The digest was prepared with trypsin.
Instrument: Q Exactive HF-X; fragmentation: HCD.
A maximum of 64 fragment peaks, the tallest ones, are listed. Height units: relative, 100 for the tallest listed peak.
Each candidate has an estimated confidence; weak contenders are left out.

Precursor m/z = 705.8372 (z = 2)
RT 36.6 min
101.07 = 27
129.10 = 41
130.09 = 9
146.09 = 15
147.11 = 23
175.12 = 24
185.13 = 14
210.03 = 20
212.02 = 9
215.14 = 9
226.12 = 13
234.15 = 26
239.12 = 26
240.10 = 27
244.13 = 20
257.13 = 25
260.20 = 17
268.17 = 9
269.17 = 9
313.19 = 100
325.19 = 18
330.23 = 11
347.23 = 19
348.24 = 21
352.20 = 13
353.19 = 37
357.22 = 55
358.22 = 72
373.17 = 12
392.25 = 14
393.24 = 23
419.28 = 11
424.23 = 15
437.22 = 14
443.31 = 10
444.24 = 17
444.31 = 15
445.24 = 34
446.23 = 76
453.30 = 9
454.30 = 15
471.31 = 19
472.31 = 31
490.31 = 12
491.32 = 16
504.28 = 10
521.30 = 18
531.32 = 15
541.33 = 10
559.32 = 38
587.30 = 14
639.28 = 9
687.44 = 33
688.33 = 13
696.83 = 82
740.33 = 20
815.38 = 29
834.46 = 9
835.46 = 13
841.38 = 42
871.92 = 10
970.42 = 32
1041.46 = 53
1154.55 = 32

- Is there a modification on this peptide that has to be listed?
  None to report.

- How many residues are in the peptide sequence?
  Peptide length = 12 residues.

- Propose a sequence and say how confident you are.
  QQIAETTSDFDR (confidence 0.99)

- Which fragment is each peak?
  101.07  a1+
175.12  y1+
239.12  b2-H2O+
240.10  b2-NH3+
257.13  b2+
313.19  int(QIA)
352.20  b3-H2O+
353.19  b3-NH3+
424.23  b4-NH3+
437.22  y3+
639.28  y5+
696.83  precursor-H2O++
740.33  y6+
841.38  y7+
970.42  y8+
1041.46  y9+
1154.55  y10+

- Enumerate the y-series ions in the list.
  y1, y3, y5, y6, y7, y8, y9 and y10.

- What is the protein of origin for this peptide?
  Chaperonin GroEL (groL, A0AB35G257, Leuconostoc gelidum), residues 349 to 360 (other genes whose proteins hold it: 2).